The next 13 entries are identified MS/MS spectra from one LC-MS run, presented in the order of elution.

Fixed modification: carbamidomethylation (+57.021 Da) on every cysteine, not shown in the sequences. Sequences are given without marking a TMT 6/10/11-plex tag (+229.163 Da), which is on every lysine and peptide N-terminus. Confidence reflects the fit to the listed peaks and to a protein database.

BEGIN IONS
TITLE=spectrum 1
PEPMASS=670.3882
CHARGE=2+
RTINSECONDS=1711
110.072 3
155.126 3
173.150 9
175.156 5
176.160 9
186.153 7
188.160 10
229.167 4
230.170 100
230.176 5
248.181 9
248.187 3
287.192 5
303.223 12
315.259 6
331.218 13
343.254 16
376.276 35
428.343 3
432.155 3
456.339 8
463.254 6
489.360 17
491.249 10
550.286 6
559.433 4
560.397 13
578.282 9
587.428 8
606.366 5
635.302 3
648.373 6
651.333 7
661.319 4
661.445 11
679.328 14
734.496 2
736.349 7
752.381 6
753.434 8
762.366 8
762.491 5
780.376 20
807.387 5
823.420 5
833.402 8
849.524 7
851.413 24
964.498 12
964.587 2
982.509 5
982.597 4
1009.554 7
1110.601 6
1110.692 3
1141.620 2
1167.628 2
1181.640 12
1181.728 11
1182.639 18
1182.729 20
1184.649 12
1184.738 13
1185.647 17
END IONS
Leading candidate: TCSTTALK (99%)
Fragment matches: 376.276 y(1) | 489.360 y(2) | 560.397 y(3) | 661.445 y(4) | 762.491 y(5) | 849.524 y(6) | 1009.554 y(7) | 331.218 b(1) | 491.249 b(2) | 578.282 b(3) | 679.328 b(4) | 780.376 b(5) | 851.413 b(6) | 964.498 b(7) | 661.319 b(4)-H2O | 762.366 b(5)-H2O | 833.402 b(6)-H2O | 303.223 a(1) | 463.254 a(2) | 550.286 a(3) | 651.333 a(4) | 752.381 a(5) | 823.420 a(6) | 230.170 intact tag

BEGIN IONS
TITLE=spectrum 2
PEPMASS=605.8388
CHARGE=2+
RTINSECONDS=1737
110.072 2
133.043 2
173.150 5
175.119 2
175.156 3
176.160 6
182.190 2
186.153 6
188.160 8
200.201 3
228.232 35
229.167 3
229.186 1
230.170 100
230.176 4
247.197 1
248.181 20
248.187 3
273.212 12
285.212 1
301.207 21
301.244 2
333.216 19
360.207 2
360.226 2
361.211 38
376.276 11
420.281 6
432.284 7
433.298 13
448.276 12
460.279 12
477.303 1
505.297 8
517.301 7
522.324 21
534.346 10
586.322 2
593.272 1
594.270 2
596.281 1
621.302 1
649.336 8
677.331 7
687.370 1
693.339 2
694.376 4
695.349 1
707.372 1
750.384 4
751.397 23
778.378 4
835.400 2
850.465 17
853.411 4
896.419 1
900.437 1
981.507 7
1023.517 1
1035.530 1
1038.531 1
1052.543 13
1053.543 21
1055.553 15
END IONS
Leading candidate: MVGCTGK (99%)
Fragment matches: 376.276 y(1) | 433.298 y(2) | 534.346 y(3) | 694.376 y(4) | 751.397 y(5) | 850.465 y(6) | 361.211 b(1) | 460.279 b(2) | 517.301 b(3) | 677.331 b(4) | 778.378 b(5) | 835.400 b(6) | 333.216 a(1) | 432.284 a(2) | 649.336 a(4) | 750.384 a(5) | 133.043 imm(C(cam)) | 230.170 intact tag

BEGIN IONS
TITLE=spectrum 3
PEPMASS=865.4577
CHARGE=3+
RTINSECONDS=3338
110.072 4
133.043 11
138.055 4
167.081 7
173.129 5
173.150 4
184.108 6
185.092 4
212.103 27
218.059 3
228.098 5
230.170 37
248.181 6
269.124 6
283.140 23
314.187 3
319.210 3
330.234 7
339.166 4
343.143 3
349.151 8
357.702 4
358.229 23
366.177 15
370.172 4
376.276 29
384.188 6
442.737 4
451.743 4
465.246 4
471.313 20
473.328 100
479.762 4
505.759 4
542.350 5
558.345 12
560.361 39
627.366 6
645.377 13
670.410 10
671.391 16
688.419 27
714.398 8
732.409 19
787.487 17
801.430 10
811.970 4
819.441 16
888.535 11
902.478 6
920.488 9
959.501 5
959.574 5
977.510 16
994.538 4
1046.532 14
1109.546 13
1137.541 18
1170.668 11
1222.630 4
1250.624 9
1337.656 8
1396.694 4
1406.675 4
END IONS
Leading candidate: QISSSSTGCLSSPNATVQSPK (99%)
Fragment matches: 376.276 y(1) | 473.328 y(2) | 560.361 y(3) | 688.419 y(4) | 787.487 y(5) | 888.535 y(6) | 959.574 y(7) | 1170.668 y(9) | 358.229 b(1) | 471.313 b(2) | 558.345 b(3) | 645.377 b(4) | 732.409 b(5) | 819.441 b(6) | 920.488 b(7) | 977.510 b(8) | 1137.541 b(9) | 1250.624 b(10) | 1337.656 b(11) | 542.350 y(3)-H2O | 670.410 y(4)-H2O | 671.391 y(4)-NH3 | 627.366 b(4)-H2O | 714.398 b(5)-H2O | 801.430 b(6)-H2O | 902.478 b(7)-H2O | 959.501 b(8)-H2O | 1406.675 b(12)-H2O | 330.234 a(1) | 1109.546 a(9) | 1222.630 a(10) | 167.081 internal SP-H2O | 184.108 internal PN-CO | 185.092 internal SP | 212.103 internal PN | 218.059 internal GC | 283.140 internal PNA | 370.172 internal SPNA | 384.188 internal PNAT | 133.043 imm(C(cam)) | 230.170 intact tag

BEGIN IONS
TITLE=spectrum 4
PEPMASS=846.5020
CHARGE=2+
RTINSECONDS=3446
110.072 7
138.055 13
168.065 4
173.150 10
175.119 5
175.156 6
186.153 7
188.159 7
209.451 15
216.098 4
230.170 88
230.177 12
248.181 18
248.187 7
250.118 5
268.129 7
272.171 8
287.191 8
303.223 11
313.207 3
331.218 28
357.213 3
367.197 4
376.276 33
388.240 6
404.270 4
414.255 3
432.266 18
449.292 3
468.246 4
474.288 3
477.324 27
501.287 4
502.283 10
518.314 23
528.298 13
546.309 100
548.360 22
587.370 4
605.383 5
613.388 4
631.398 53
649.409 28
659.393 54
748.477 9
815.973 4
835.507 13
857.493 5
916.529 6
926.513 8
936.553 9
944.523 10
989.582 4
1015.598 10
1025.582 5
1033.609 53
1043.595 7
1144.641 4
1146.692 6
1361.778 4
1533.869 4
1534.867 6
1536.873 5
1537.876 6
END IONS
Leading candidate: TTNLPTSVTATK (99%)
Fragment matches: 376.276 y(1) | 477.324 y(2) | 548.360 y(3) | 649.409 y(4) | 748.477 y(5) | 835.507 y(6) | 936.553 y(7) | 1033.609 y(8) | 1146.692 y(9) | 1361.778 y(11) | 331.218 b(1) | 432.266 b(2) | 546.309 b(3) | 659.393 b(4) | 857.493 b(6) | 944.523 b(7) | 1043.595 b(8) | 1144.641 b(9) | 631.398 y(4)-H2O | 1015.598 y(8)-H2O | 414.255 b(2)-H2O | 528.298 b(3)-H2O | 926.513 b(7)-H2O | 1025.582 b(8)-H2O | 303.223 a(1) | 404.270 a(2) | 518.314 a(3) | 916.529 a(7) | 216.098 internal TN | 230.170 intact tag

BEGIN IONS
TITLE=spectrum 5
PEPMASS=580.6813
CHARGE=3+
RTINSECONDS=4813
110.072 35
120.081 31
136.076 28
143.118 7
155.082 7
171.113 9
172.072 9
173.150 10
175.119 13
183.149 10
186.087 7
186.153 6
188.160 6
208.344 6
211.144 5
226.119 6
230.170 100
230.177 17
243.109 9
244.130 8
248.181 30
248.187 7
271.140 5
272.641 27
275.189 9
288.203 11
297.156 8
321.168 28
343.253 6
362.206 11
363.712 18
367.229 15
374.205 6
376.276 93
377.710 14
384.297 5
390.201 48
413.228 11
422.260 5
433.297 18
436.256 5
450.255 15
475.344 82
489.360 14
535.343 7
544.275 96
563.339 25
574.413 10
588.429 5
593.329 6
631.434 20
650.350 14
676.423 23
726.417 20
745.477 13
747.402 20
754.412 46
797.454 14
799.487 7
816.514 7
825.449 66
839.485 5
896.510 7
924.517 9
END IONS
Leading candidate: CPGPLAVANGVVK (99%)
Fragment matches: 376.276 y(1) | 475.344 y(2) | 574.413 y(3) | 631.434 y(4) | 745.477 y(5) | 816.514 y(6) | 390.201 b(1) | 544.275 b(3) | 754.412 b(5) | 825.449 b(6) | 924.517 b(7) | 799.487 y(6)-NH3 | 362.206 a(1) | 726.417 a(5) | 797.454 a(6) | 143.118 internal AV-CO | 155.082 internal PG | 171.113 internal AV | 172.072 internal NG | 183.149 internal PL-CO | 186.087 internal AN | 211.144 internal PL | 243.109 internal ANG | 271.140 internal NGV | 436.256 internal PGPLA | 230.170 intact tag

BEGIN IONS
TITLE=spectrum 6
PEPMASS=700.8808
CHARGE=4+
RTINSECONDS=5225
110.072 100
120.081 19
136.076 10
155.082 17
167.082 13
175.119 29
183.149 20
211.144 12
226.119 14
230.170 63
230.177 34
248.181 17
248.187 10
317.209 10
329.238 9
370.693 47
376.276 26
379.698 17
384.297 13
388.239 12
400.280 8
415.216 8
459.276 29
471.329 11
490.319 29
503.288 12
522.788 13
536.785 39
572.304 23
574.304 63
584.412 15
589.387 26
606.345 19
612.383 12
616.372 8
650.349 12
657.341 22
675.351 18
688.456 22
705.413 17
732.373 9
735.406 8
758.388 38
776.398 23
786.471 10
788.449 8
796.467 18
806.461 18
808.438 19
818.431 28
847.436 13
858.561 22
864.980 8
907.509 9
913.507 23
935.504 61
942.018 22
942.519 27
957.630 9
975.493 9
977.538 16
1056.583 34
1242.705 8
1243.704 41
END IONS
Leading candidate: TGADTTAAGPLFQQRPYPSPGAVLR (99%)
Fragment matches: 175.119 y(1) | 612.383 y(6) | 796.467 y(8) | 1056.583 y(10) | 808.438 y(14)++ | 864.980 y(15)++ | 913.507 y(16)++ | 942.018 y(17)++ | 977.538 y(18)++ | 388.239 b(2) | 459.276 b(3) | 574.304 b(4) | 675.351 b(5) | 776.398 b(6) | 847.436 b(7) | 975.493 b(9) | 657.341 b(5)-H2O | 758.388 b(6)-H2O | 226.119 internal AGP | 120.081 imm(F) | 136.076 imm(Y) | 230.170 intact tag | 942.519 y(17)++ 13C

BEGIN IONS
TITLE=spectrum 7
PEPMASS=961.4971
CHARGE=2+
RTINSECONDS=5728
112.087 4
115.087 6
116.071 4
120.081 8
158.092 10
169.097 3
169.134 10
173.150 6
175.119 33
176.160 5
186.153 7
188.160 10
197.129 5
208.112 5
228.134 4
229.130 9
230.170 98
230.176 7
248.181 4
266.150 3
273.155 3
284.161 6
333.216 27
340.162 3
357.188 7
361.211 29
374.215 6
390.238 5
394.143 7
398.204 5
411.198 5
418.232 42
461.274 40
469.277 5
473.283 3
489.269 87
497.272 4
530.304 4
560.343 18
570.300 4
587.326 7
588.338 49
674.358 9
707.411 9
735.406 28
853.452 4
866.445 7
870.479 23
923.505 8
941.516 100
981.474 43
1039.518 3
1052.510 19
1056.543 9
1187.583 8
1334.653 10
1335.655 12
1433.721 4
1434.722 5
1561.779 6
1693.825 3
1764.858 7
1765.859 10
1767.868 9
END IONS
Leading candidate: MGAVFMDAPVSGGVGAAR (99%)
Fragment matches: 175.119 y(1) | 374.215 y(4) | 473.283 y(5) | 530.304 y(6) | 587.326 y(7) | 674.358 y(8) | 870.479 y(10) | 941.516 y(11) | 1056.543 y(12) | 1187.583 y(13) | 1334.653 y(14) | 1433.721 y(15) | 1561.779 y(17) | 361.211 b(1) | 418.232 b(2) | 489.269 b(3) | 588.338 b(4) | 735.406 b(5) | 866.445 b(6) | 981.474 b(7) | 1052.510 b(8) | 1335.655 b(11) | 158.092 y(1)-NH3 | 229.130 y(2)-NH3 | 357.188 y(4)-NH3 | 570.300 y(7)-NH3 | 853.452 y(10)-NH3 | 923.505 y(11)-H2O | 1039.518 y(12)-NH3 | 333.216 a(1) | 390.238 a(2) | 461.274 a(3) | 560.343 a(4) | 707.411 a(5) | 169.097 internal AP | 169.134 internal PV-CO | 197.129 internal PV | 228.134 internal GAV | 266.150 internal PVS-H2O | 284.161 internal PVS | 394.143 internal FMD | 398.204 internal PVSGG | 497.272 internal PVSGGV | 112.087 imm(R-NH3) | 120.081 imm(F) | 230.170 intact tag | 1434.722 y(15) 13C

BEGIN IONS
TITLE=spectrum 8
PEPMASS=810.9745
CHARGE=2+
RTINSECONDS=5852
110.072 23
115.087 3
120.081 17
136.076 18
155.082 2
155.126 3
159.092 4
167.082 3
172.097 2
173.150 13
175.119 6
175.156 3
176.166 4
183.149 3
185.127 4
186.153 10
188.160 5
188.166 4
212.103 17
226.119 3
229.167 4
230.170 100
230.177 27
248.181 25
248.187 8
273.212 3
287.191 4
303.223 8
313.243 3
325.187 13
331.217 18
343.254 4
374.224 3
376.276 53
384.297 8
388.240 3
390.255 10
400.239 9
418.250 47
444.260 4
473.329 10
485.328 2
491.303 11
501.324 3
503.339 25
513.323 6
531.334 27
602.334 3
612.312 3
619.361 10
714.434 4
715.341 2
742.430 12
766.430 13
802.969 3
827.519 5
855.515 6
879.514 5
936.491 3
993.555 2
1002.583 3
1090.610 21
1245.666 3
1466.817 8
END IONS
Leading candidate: TSLPNLFQDK (99%)
Fragment matches: 376.276 y(1) | 491.303 y(2) | 619.361 y(3) | 766.430 y(4) | 879.514 y(5) | 993.555 y(6) | 1090.610 y(7) | 331.217 b(1) | 418.250 b(2) | 531.334 b(3) | 742.430 b(5) | 855.515 b(6) | 1002.583 b(7) | 1245.666 b(9) | 602.334 y(3)-NH3 | 400.239 b(2)-H2O | 513.323 b(3)-H2O | 303.223 a(1) | 390.255 a(2) | 503.339 a(3) | 714.434 a(5) | 827.519 a(6) | 212.103 internal PN | 325.187 internal LPN | 715.341 internal PNLFQD | 120.081 imm(F) | 230.170 intact tag

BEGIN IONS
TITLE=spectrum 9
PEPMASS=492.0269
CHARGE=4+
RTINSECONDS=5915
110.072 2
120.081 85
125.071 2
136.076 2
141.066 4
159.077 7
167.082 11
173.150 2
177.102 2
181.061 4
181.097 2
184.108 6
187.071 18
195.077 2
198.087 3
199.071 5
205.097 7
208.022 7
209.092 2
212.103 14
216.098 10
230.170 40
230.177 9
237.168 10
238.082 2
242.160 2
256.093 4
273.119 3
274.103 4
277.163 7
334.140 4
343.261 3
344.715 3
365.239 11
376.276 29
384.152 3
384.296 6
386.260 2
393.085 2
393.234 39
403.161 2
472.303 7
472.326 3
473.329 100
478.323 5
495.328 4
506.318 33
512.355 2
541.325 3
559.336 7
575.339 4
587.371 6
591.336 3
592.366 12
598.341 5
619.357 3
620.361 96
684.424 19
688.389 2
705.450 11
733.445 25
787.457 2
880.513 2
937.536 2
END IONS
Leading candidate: YLNIFGESQPNPK (99%)
Fragment matches: 376.276 y(1) | 473.329 y(2) | 237.168 y(2)++ | 587.371 y(3) | 684.424 y(4) | 393.234 b(1) | 506.318 b(2) | 620.361 b(3) | 733.445 b(4) | 880.513 b(5) | 937.536 b(6) | 365.239 a(1) | 478.323 a(2) | 592.366 a(3) | 705.450 a(4) | 159.077 internal GE-CO | 177.102 internal FG-CO | 184.108 internal PN-CO | 187.071 internal GE | 198.087 internal SQ-H2O | 205.097 internal FG | 212.103 internal PN | 216.098 internal SQ | 256.093 internal GES-H2O | 274.103 internal GES | 334.140 internal FGE | 120.081 imm(F) | 136.076 imm(Y) | 230.170 intact tag

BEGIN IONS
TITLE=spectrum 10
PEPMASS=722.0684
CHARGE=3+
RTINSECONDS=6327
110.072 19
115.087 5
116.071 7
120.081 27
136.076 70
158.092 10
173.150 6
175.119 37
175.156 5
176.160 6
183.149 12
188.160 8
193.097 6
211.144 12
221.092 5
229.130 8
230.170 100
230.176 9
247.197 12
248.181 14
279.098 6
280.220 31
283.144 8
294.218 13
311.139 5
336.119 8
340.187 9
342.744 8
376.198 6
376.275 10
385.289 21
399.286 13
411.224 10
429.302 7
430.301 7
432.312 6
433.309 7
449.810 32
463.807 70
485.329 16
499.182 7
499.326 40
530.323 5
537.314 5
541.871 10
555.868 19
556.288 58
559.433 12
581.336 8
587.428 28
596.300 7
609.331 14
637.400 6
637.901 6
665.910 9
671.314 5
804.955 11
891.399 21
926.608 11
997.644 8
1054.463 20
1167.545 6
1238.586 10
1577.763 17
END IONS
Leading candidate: KPLEALYGYDYFAR (99%)
Fragment matches: 175.119 y(1) | 556.288 y(4) | 671.314 y(5) | 891.399 y(7) | 1054.463 y(8) | 1167.545 y(9) | 1238.586 y(10) | 1577.763 y(13) | 587.428 b(1) | 294.218 b(1)++ | 342.744 b(2)++ | 399.286 b(3)++ | 926.608 b(4) | 463.807 b(4)++ | 997.644 b(5) | 499.326 b(5)++ | 555.868 b(6)++ | 637.400 b(7)++ | 665.910 b(8)++ | 804.955 b(10)++ | 158.092 y(1)-NH3 | 229.130 y(2)-NH3 | 376.198 y(3)-NH3 | 559.433 a(1) | 183.149 internal PL-CO | 193.097 internal YG-CO | 211.144 internal PL | 221.092 internal YG | 279.098 internal YD | 283.144 internal YF-CO | 311.139 internal YF | 336.119 internal GYD | 340.187 internal PLE | 411.224 internal PLEA | 499.182 internal YGYD | 120.081 imm(F) | 136.076 imm(Y) | 230.170 intact tag | 637.901 b(7)++ 13C

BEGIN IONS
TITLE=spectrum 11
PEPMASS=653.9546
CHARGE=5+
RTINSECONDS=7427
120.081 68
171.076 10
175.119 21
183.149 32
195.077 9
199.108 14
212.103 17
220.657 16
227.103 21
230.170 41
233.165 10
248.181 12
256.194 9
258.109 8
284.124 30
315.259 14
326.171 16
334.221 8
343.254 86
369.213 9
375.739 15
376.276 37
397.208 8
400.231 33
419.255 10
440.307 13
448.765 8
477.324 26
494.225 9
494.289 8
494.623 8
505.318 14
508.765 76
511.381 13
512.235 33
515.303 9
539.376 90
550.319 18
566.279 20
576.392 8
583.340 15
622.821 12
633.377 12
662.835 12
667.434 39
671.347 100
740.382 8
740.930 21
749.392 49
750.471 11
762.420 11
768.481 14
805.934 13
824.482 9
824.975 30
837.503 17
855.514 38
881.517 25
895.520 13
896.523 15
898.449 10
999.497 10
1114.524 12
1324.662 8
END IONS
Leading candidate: LPVQTSPEGLDAAFIGVPLDTGTSNRPGAR (90%)
Fragment matches: 175.119 y(1) | 400.231 y(4) | 508.765 y(10)++ | 566.279 y(11)++ | 622.821 y(12)++ | 671.347 y(13)++ | 749.392 y(15)++ | 805.934 y(16)++ | 343.254 b(1) | 440.307 b(2) | 539.376 b(3) | 667.434 b(4) | 768.481 b(5) | 855.514 b(6) | 740.382 y(7)-NH3 | 898.449 y(9)-NH3 | 999.497 y(10)-NH3 | 1114.524 y(11)-NH3 | 1324.662 y(13)-NH3 | 662.835 y(13)-NH3++ | 750.471 b(5)-H2O | 837.503 b(6)-H2O | 315.259 a(1) | 511.381 a(3) | 199.108 internal PE-CO | 227.103 internal PE | 258.109 internal DAA | 284.124 internal PEG | 326.171 internal PLD | 397.208 internal PEGL | 512.235 internal PEGLD | 120.081 imm(F) | 230.170 intact tag

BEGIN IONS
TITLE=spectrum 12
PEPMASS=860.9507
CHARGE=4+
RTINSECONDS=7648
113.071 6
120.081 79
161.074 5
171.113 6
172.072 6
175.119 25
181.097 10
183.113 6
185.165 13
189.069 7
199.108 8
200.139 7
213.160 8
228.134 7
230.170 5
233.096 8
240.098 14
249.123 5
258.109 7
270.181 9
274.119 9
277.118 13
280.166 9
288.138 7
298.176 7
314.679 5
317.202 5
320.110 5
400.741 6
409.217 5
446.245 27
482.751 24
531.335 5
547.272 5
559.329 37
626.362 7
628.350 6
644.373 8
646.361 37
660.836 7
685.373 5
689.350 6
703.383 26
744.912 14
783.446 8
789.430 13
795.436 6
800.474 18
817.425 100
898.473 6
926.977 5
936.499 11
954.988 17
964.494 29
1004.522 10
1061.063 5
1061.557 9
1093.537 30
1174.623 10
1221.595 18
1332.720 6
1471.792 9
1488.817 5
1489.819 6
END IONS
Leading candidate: SELSGNFEQVIVGMMTPTVLYDVQELRR (99%)
Fragment matches: 175.119 y(1) | 800.474 y(6) | 400.741 y(6)++ | 1488.817 y(12) | 744.912 y(12)++ | 795.436 y(13)++ | 954.988 y(16)++ | 1004.522 y(17)++ | 1061.063 y(18)++ | 1174.623 y(20)++ | 317.202 b(1) | 446.245 b(2) | 559.329 b(3) | 646.361 b(4) | 703.383 b(5) | 817.425 b(6) | 964.494 b(7) | 1093.537 b(8) | 1221.595 b(9) | 783.446 y(6)-NH3 | 898.473 y(7)-NH3 | 1471.792 y(12)-NH3 | 628.350 b(4)-H2O | 685.373 b(5)-H2O | 531.335 a(3) | 789.430 a(6) | 936.499 a(7) | 161.074 internal GM-CO | 171.113 internal TP-CO | 172.072 internal GN | 181.097 internal TP-H2O | 185.165 internal VI-CO | 189.069 internal GM | 199.108 internal TP | 200.139 internal QV-CO | 213.160 internal VI | 228.134 internal QV | 233.096 internal MT | 240.098 internal EQ-H2O | 249.123 internal FE-CO | 258.109 internal EQ | 270.181 internal IVG | 277.118 internal FE | 280.166 internal PTV-H2O | 288.138 internal VGM | 298.176 internal PTV | 320.110 internal GMM | 689.350 internal PTVLYD | 120.081 imm(F) | 230.170 intact tag | 1061.557 y(18)++ 13C | 1489.819 y(12) 13C

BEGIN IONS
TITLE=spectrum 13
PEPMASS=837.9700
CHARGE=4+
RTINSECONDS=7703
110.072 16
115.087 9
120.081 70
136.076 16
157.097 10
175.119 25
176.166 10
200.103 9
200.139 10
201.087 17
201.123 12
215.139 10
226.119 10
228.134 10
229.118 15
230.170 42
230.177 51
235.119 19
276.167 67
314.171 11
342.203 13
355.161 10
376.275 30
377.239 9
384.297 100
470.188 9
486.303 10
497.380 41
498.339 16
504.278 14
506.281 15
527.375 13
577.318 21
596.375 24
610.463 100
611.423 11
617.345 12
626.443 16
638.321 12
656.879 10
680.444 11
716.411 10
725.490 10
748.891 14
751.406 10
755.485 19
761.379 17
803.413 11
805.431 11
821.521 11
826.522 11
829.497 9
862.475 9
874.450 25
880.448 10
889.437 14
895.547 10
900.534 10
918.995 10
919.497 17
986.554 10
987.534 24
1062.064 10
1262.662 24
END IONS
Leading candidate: LLAVEACVNIAQLLPQEDLEALVMPTLR (90%)
Fragment matches: 175.119 y(1) | 486.303 y(4) | 617.345 y(5) | 716.411 y(6) | 829.497 y(7) | 900.534 y(8) | 527.375 b(3) | 626.443 b(4) | 755.485 b(5) | 826.522 b(6) | 986.554 b(7) | 506.281 y(9)-H2O++ | 748.891 y(13)-H2O++ | 230.170 intact tag

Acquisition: Organism: Homo sapiens. Recorded for this sample: run type: fraction series; material: cells; fraction: 6. Proteolytic enzyme: trypsin. The fragmentation method was HCD, and the measurements were made on Q Exactive HF.